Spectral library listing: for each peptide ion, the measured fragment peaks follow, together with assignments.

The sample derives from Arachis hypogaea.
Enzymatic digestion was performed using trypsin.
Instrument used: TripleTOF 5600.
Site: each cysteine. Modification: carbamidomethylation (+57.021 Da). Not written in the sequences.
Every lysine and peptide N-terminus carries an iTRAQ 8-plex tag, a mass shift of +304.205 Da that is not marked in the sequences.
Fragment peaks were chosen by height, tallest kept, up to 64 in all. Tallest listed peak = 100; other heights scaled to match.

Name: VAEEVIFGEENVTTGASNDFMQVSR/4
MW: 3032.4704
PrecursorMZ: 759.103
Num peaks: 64
136.077 19
143.109 11
145.102 16
159.081 13
175.118 15 y1
187.071 17
191.120 15
201.182 13
219.197 17
241.079 10
245.126 11 y2-NH3
259.094 14
262.155 19 y2
271.132 12
305.213 16 cleaved tag
317.112 15 internal SND
334.145 11 internal FGE
371.158 14
401.175 12
404.270 30
404.290 21 b1
441.234 14
451.310 15
451.329 19
472.252 11 y4-NH3
475.331 16 b2
489.280 38 y4
539.321 11
604.337 12
604.361 14 b3
605.356 17
619.325 14
620.324 32 y5
733.375 24
733.409 100 b4
734.426 14
739.404 15
767.377 32 y6
767.411 26
804.482 16 a5
831.477 10
832.455 62
832.479 54 b5
849.417 10
849.441 12
882.398 11 y7
945.507 18
945.568 35 b6
953.529 12
962.509 14
966.512 19
996.450 17 y8
1031.546 10
1083.461 23
1083.507 11 y9
1083.541 11
1123.568 11
1155.518 10
1162.618 11
1211.528 26
1211.561 11 y11
1312.602 16 y12
1313.574 11
1414.671 12
Certainty: 99%

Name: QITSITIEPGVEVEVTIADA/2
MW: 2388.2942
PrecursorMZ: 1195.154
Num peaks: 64
187.142 4
201.122 4
226.154 5
229.125 5
254.147 9 internal PGV
255.085 5
259.093 4
337.188 5
365.187 8
383.192 23 internal EPGV
395.163 12
411.229 5
433.269 7 b1
482.260 14 internal PGVEV
490.247 5 y5
494.232 9
546.362 10 b2
580.343 4
580.369 5
583.305 5
593.301 5
611.299 19 internal PGVEVE
611.321 13
647.399 6 b3
710.358 5
710.386 8
722.428 8
734.430 6 b4
740.341 8
786.942 4
793.385 5
793.416 15
793.450 6
811.435 7
829.485 8
829.522 6 b5-H2O
839.415 6
847.508 22 b5
847.548 12
906.478 7
921.489 7
922.460 9
930.535 9 b6-H2O
948.566 19 b6
948.607 5
1043.603 5
1043.640 16 b7-H2O
1048.599 6
1061.600 9
1061.630 12
1061.668 21 b7
1110.578 5
1189.649 5
1190.661 39
1190.679 9
1190.703 100 b8
1190.751 14
1191.731 15
1191.774 4
1199.616 11 y12
1328.656 6 y13
1443.792 9
1443.828 4 b11
1443.867 7
Certainty: 99%

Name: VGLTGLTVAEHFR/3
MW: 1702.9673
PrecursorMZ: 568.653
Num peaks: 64
110.072 24 imm(H)
141.096 5
143.104 6
143.118 12 internal GL-CO
145.106 9
147.110 5
158.094 4 y1-NH3
159.076 3 internal TG
171.114 5 internal GL
173.129 18 internal TV-CO
175.120 20 y1
190.098 3
197.130 5 internal LT-H2O
201.124 4 internal TV
201.184 7
215.138 4 internal LT
219.193 5
221.104 6
230.128 3 y3++
249.099 9 internal EH-H2O
254.151 16 internal GLT-H2O
257.141 8
267.110 11 internal EH
272.162 10 internal GLT
304.228 5
305.211 20 cleaved tag
320.135 5 internal AEH-H2O
322.189 15 y2
338.148 15 internal AEH
355.199 4
376.285 11 a1
403.281 4
404.280 65 b1
409.220 3
437.211 3 internal VAEH
442.221 15 y3-NH3
459.250 30 y3
460.298 3
461.301 100 b2
510.264 3
538.260 3
546.388 17 a3
574.384 35 b3
588.290 21 y4
642.303 6 y5-NH3
657.414 6
657.423 8 b4-H2O
659.327 86 y5
675.432 14 b4
688.435 3
714.441 10
714.447 6 b5-H2O
732.455 54 b5
758.395 36 y6
759.419 3
817.542 6 a6
842.416 5 y7-NH3
845.534 8 b6
845.554 3
859.441 52 y7
928.574 10 b7-H2O
946.587 7 b7
972.506 3 y8
1029.552 13 y9
Certainty: 99%